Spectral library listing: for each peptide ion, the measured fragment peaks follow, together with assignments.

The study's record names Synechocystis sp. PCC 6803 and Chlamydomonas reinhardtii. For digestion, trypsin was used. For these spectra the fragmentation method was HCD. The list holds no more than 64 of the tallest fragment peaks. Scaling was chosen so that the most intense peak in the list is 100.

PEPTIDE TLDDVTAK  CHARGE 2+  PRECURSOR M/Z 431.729
129.102 <6> y1-18
130.086 <3> y1-17
143.117 <4>
143.276 <2>
145.735 <2>
147.112 <5> y1
169.133 <2>
171.361 <2>
183.113 <2>
187.144 <100> a2
197.128 <2> b2-18
201.123 <2> y2-17
215.139 <6> b2
218.149 <15> y2
226.275 <25>
319.197 <15> y3
330.129 <5> int(DDV)
343.159 <2>
385.133 <3>
413.166 <7>
418.265 <8> y4
484.202 <4>
533.291 <11> y5
561.652 <2>
630.308 <3> y6-18
648.318 <50> y6
705.241 <2>
761.398 <9> y7
How sure: almost certain

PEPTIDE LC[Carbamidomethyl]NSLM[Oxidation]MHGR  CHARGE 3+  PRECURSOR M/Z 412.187
131.117 <36>
133.043 <17> immonium C(cam)
145.060 <12>
155.127 <7>
160.869 <7>
175.118 <9> y1
184.071 <9>
226.275 <100>
232.140 <16> y2
284.983 <7>
290.133 <7>
292.020 <8>
308.165 <9>
356.193 <10>
369.199 <22> y3
383.532 <8>
424.199 <17> y7(2+)
469.178 <17>
489.278 <11>
500.239 <23> y4
520.723 <17>
561.234 <12> y9(2+)
583.275 <30> y5-64
633.332 <14>
647.273 <22> y5
760.362 <12> y6
783.386 <9> y7-64
794.463 <9>
847.398 <11> y7
848.383 <9>
1160.011 <10>
How sure: highly likely